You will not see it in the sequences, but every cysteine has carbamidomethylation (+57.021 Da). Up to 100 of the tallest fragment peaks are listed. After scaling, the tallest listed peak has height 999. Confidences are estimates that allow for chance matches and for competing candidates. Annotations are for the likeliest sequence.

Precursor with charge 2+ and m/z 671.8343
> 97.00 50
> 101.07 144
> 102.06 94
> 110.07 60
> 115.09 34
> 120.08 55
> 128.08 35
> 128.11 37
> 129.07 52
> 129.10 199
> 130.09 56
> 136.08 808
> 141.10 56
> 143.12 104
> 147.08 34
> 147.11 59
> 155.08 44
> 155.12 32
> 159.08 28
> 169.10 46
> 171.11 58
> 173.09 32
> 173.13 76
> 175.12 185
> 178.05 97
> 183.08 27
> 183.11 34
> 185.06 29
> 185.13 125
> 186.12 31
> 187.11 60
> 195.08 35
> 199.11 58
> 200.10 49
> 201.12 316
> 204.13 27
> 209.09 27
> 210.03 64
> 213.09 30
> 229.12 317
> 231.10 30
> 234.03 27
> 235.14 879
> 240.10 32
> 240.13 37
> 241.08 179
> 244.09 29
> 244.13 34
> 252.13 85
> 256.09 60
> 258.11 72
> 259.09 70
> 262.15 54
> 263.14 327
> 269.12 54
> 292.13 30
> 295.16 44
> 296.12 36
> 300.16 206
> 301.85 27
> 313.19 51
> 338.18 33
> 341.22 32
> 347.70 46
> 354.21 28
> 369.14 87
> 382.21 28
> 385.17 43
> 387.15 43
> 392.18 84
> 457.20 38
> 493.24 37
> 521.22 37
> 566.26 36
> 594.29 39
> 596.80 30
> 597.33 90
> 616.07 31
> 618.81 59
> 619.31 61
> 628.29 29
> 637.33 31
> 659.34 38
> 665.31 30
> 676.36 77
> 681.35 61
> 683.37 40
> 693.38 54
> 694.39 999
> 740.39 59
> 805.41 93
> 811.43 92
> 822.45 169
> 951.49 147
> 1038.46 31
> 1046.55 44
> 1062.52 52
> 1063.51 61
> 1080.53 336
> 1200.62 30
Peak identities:
185.13	y1 +R[Label:13C(6)15N(4)]
313.19	y2 +Q
694.39	y6
347.70	y6++
822.45	y7 +Q
951.49	y8 +E
1080.53	y9 +E
263.14	b2 +YV
392.18	b3 +E
521.22	b4 +E
1062.52	y9-H2O
1063.51	y9-NH3
235.14	a2
155.08	internal-PG
201.12	internal-VE-CO
229.12	internal-VE
231.10	internal-EE-CO
240.10	internal-EQ-H2O
241.08	internal-EE-H2O
258.11	internal-EQ
259.09	internal-EE
269.12	internal-PGN
369.14	internal-EEQ-H2O
382.21	internal-PGNL
387.15	internal-EEQ
101.07	imm Q
102.06	imm E
136.08	imm Y
Sequence: YVEEQPGNLQR[Label:13C(6)15N(4)]
Match confidence: almost certain
Next best: none
Modifications: a heavy SILAC label on R11 | Chemical formula: C51[13C]6H89N13[15N]4O20 | Intensity explained: 60% | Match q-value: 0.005 | Protein: MICOS complex subunit Mic27 (Apool, Q78IK4) | Position in protein: 53-63 | Organism: Mus musculus | Order not shown by the fragments: Y1-V2, P6-L9

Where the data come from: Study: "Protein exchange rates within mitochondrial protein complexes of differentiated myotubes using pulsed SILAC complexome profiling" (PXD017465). Sample from Mus musculus. Sample conditions: strain: C2C12; material: differentiated myotubes, mitochondrial fraction; treatment: pulsed SILAC heavy arginine and lysine; time: 6 hours labelling. The digesting enzyme was trypsin. MS instrument: Q Exactive | fragmentation: HCD.